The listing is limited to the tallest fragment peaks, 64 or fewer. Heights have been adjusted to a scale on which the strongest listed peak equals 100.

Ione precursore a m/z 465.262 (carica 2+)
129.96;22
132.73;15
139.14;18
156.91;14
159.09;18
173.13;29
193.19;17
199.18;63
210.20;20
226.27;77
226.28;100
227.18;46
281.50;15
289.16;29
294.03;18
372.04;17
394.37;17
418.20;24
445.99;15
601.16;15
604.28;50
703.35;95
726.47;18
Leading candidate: LLVWEGGR 90%; LIVWGADR 5%
Modifications: none | Chemical formula: C43H68N12O11 | Calculated monoisotopic mass: 928.5131 Da | Organism: Chlamydomonas reinhardtii
Labelled peaks for the first candidate:
129.96;22 ?
132.73;15 ?
139.14;18 ?
156.91;14 ?
159.09;18 imm. W
173.13;29 ?
193.19;17 ?
199.18;63 a2
210.20;20 ?
226.27;77 ?
226.28;100 ?
227.18;46 b2
281.50;15 ?
289.16;29 y3
294.03;18 ?
372.04;17 ?
394.37;17 ?
418.20;24 y4
445.99;15 ?
601.16;15 ?
604.28;50 y5
703.35;95 y6
726.47;18 ?

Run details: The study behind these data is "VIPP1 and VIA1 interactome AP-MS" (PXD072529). Organisms in this study: Synechocystis sp. PCC 6803 and Chlamydomonas reinhardtii. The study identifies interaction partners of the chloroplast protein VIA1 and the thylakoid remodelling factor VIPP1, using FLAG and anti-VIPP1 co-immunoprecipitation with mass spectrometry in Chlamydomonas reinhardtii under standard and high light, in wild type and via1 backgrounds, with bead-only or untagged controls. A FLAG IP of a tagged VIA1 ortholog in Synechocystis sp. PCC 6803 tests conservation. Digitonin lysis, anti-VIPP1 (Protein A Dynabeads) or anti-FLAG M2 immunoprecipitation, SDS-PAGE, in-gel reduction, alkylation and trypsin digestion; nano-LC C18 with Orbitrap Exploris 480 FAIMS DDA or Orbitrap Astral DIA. Sample details: extract: co-immunoprecipitation eluate, in-gel trypsin digest. The proteins underwent trypsin digestion. Peptides were fragmented with HCD.